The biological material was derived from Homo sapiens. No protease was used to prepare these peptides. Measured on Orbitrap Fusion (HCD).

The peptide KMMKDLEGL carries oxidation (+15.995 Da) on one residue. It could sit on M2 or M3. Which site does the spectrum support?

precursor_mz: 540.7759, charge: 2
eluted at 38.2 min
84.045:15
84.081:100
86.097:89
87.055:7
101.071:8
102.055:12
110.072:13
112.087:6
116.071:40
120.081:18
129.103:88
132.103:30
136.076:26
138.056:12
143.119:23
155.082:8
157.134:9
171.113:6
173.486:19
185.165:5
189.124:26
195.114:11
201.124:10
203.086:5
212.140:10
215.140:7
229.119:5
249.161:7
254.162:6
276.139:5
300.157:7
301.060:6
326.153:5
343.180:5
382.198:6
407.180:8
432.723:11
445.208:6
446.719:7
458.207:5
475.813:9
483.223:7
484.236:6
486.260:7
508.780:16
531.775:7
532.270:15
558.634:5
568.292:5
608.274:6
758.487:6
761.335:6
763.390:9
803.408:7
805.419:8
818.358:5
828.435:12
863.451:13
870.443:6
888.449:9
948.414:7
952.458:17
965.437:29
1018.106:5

M2, not M3, is consistent with b2 at 276.139 and y7 at 805.419. The site is M2, and the peptide is written KM[Oxidation]MKDLEGL.

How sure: probable
Assignments:
84.05,imm E-H2O
84.08,imm K-NH3
86.10,imm L/I
102.06,imm E
132.10,y1
171.11,y2-H2O
189.12,y2
212.14,b2-CH4SO
276.14,b2
300.16,y3-H2O
343.18,b3-CH4SO
382.20,b6²⁺
407.18,b3
446.72,b7²⁺
486.26,int KDLE
508.78,precursor-CH4SO²⁺
531.78,precursor-H2O²⁺
532.27,precursor-NH3²⁺
763.39,b6
805.42,y7
828.44,b7-CH4SO
888.45,y8-CH4SO
952.46,y8